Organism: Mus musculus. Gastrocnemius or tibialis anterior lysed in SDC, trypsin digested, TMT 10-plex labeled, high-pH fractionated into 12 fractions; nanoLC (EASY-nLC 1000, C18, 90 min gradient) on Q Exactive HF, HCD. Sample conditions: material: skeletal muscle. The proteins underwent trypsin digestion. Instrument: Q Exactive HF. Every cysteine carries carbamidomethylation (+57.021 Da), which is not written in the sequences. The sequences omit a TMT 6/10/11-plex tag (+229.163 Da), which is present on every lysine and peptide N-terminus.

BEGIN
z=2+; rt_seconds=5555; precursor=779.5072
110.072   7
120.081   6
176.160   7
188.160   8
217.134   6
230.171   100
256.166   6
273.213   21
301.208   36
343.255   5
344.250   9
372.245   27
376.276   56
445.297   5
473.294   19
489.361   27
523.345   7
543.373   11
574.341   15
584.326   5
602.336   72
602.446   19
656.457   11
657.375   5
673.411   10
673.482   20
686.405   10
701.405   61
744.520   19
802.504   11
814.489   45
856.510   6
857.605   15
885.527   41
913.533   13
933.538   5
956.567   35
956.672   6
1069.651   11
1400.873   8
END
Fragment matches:
y1	376.28
y2	489.36
y3	602.45
y4	673.48
y5	744.52
y6	857.61
y7	956.67
b1	301.21
b2	372.25
b3	473.29
b4	602.34
b5	701.41
b6	814.49
b7	885.53
b8	956.57
b9	1069.65
y4-NH3	656.46
b4-H2O	584.33
a1	273.21
a2	344.25
a3	445.30
a4	574.34
a5	673.41
internal LAA	256.17
tag ion	230.17
Matches:
1. AATEVLAALLK - 99%
PTMs: only the fixed ones
Formula: C66[13C]8H130N14[15N]2O19
Precursor mass error: +5.9 ppm
Bond coverage: 10 of 10
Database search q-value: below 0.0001
Order taken from the database: none